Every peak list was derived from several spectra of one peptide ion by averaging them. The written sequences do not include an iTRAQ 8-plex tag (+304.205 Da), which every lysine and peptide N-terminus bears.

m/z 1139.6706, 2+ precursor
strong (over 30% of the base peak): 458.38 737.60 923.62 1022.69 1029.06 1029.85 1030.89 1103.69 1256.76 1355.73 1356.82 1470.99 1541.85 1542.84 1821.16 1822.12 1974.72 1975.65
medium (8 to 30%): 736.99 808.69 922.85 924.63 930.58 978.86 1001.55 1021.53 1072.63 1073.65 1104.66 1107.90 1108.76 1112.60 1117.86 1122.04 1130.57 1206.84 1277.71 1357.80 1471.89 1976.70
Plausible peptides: {"KADVIAAANTAADVALR": "99%"}
Molecular formula: C85[13C]14H172N28[15N]2O30
Theoretical neutral mass: 2277.3266 Da
Matched intensity: 60%
Cleavages seen: 8 of 16
Organism: Arabidopsis thaliana
Order not shown by the fragments: I5-A6, N9-D13, V14-R17
Ion assignments: 458.38 [y4], 737.60 [b1], 808.69 [b2], 923.62 [b3], 924.63 [b3 M+1], 930.58 [y9], 1001.55 [y10], 1022.69 [b4], 1072.63 [y11], 1073.65 [y11 M+1], 1107.90 [a5], 1117.86 [b5-H2O], 1130.57 [precursor-H2O²⁺], 1206.84 [b6], 1256.76 [y13], 1277.71 [b7], 1355.73 [y14], 1356.82 [y14 M+1], 1470.99 [y15], 1471.89 [y15 M+1], 1541.85 [y16], 1542.84 [y16 M+1], 1821.16 [b13], 1822.12 [b13 M+1]

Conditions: The specimen is from Arabidopsis thaliana. Fragmentation = CID. Expect fragment mass errors of up to 0.5 m/z.